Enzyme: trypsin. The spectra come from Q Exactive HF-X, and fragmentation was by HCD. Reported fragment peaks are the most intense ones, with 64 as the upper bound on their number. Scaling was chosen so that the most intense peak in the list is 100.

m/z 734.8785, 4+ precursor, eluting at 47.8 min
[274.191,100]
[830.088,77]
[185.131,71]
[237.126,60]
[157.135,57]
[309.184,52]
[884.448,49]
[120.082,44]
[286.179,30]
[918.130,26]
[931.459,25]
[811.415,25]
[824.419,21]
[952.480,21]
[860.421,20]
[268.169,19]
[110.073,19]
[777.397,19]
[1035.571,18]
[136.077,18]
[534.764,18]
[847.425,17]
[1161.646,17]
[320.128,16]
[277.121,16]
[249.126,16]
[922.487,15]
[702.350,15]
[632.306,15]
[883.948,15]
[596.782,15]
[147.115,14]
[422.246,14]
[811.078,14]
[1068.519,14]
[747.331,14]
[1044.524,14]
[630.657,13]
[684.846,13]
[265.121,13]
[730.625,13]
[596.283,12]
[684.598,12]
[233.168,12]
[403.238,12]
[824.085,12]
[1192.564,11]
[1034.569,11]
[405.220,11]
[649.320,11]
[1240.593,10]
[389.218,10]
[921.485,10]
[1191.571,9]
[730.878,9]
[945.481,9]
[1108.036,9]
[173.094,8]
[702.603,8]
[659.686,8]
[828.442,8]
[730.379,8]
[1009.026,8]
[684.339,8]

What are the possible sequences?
{"LATYGTGQQLHAGDLIGTAHAIDQDDVR": "very high"}

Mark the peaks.
* 274.191 = y2
* 389.218 = y3
* 632.306 = y5
* 747.331 = y6
* 860.421 = y7
* 931.459 = y8
* 1068.519 = y9
* 534.764 = y9(2+)
* 649.320 = y12(2+)
* 883.948 = y17(2+)
* 952.480 = y18(2+)
* 1009.026 = y19(2+)
* 777.397 = y22(3+)
* 811.078 = y23(3+)
* 830.088 = y24(3+)
* 884.448 = y25(3+)
* 918.130 = y26(3+)
* 185.131 = b2
* 286.179 = b3
* 268.169 = b3-H2O
* 157.135 = a2
* 730.379 = precursor-H2O(4+)
* 730.625 = precursor-NH3(4+)
* 173.094 = int AT
* 237.126 = int TY-CO
* 265.121 = int TY
* 110.073 = imm. H
* 136.077 = imm. Y
* 730.878 = precursor-NH3(4+) isotope
* 811.415 = y23(3+) isotope

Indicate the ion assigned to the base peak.
The ion observed at m/z 274.191 is y2. It represents the last 2 residues (VR), charge 1+.

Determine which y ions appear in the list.
y2, y3, y5, y6, y7, y8, y9, y12, y17, y18, y19, y22, y23, y24, y25 and y26.